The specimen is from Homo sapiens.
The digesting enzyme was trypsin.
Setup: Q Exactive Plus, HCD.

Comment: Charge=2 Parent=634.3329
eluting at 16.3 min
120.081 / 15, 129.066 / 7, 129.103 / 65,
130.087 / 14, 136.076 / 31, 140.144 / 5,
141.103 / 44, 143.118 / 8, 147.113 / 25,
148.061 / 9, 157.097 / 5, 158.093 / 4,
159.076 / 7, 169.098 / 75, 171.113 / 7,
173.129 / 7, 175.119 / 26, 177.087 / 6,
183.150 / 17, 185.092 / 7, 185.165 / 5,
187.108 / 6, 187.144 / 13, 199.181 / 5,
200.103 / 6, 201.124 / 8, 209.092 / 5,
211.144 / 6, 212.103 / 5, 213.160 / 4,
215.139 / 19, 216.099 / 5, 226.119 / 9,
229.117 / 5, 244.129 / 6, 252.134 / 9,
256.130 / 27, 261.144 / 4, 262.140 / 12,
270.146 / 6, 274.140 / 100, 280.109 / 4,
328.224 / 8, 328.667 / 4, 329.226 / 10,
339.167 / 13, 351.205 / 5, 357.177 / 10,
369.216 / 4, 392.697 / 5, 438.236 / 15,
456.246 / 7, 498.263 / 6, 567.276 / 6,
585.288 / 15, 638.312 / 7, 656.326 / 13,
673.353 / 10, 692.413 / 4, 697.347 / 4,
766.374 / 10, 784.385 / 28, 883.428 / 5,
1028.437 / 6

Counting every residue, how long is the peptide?
13 residues in total.

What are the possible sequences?
SPATVEAQPLPAS, probability 99%

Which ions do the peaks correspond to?
  274.140 y3
  784.385 b8
  256.130 b3
  585.288 b6
  438.236 b5-H2O
  656.326 b7
  339.167 b4-H2O
  766.374 b8-H2O
  357.177 b4
  252.134 int(PAT-H2O)
  638.312 b7-H2O
  159.076 y2-H2O
  456.246 b5
  185.092 b2
  567.276 b6-H2O
  270.146 int(PAT)
  177.087 y2
  157.097 a2
  369.216 y4-H2O

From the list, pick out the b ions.
b2, b3, b4, b5, b6, b7 and b8.

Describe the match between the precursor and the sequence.
theoretical_mz=634.3301; error=+4.5 ppm.

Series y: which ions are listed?
y2 and y3.

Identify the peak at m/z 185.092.
The ion observed at m/z 185.092 is b2. It represents the first 2 residues (SP), charge 1+.